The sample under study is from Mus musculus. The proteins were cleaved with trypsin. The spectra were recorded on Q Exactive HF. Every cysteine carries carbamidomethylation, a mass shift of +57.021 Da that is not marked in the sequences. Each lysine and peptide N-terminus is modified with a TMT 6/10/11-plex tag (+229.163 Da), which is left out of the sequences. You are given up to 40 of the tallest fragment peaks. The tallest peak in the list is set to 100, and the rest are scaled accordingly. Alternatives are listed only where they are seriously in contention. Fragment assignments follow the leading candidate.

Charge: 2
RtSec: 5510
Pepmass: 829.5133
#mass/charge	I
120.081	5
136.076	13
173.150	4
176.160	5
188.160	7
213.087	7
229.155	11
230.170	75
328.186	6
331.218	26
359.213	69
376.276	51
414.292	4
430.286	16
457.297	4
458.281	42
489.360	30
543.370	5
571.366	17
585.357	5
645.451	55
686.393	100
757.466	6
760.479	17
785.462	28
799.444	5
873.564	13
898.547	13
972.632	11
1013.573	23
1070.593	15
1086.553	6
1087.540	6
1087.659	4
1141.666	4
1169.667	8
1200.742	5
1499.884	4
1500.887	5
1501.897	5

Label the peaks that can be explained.
686.393 = b4, 230.170 = tag ion, 359.213 = b1, 645.451 = y4, 376.276 = y1, 458.281 = b2, 489.360 = y2, 785.462 = b5, 331.218 = a1, 1013.573 = b7, 760.479 = y5, 571.366 = b3, 430.286 = a2, 1070.593 = b8, 873.564 = y6, 898.547 = b6, 972.632 = y7, 1169.667 = b9, 328.186 = VLD internal, 757.466 = a5, 1200.742 = y9, 543.370 = a3, 1087.659 = y8, 1141.666 = a9

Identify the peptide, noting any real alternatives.
EVLDVLDGVLK
Reliability: near certain, 99%

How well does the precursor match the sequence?
Calculation gives m/z 829.5107, hence an error of +3.2 ppm.

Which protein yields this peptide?
Small ribosomal subunit protein mS27 (Mrps27, Q8BK72), residues 278 to 288.

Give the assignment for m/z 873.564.
m/z 873.564, ion y6, the last 6 residues (LDGVLK), charge 1+.